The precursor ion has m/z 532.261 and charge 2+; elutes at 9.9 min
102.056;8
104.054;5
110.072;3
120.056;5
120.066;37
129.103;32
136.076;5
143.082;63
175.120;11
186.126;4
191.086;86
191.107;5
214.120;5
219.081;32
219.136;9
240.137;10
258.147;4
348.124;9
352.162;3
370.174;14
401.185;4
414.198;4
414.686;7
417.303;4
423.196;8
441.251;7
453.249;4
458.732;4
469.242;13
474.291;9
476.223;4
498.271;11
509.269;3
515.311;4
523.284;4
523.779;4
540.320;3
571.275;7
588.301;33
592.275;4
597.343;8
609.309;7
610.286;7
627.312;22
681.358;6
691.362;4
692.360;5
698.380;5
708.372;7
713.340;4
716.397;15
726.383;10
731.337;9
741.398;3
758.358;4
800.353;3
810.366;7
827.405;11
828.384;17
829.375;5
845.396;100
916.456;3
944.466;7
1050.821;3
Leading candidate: SMEKPGTNVT
Match confidence: 99%
Other contenders: none close
Molecular formula: C43H74N12O17S
Share of listed intensity explained: 57%
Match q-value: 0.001
From protein: Putative ABC transport system substrate-binding protein (SAMN02745219_02680, A0A1M6JRJ3)
Position in protein: 136-145
Neutral mass: 1062.507 Da
Termini: one end was not made by the enzyme
Residues whose order the peaks leave open: S1-M2, P5-T7
Peak annotations:
120.066	y1
219.136	y2
588.301	y6
716.397	y7
219.081	b2
348.124	b3
476.223	b4
731.337	b7
845.396	b8
423.196	b8²⁺
944.466	b9
102.056	y1-H2O
571.275	y6-NH3
698.380	y7-H2O
713.340	b7-H2O
414.686	b8-NH3²⁺
191.086	a2
916.456	a9
186.126	int(NV-CO)
214.120	int(NV)
240.137	int(EK-H2O)
258.147	int(EK)
370.174	int(PGTN)
469.242	int(PGTNV)
104.054	Imm-M

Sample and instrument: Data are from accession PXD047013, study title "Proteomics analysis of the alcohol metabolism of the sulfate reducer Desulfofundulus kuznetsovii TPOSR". The biological source of the sample is Desulfofundulus sp. TPOSR. Conditions of this sample: strain: TPOSR (DSM 110707); genome: GCF_011393055.1; material: cells; time: mid-exponential phase. The protease used was trypsin. Acquisition details: instrument Orbitrap Exploris 480, fragmentation HCD.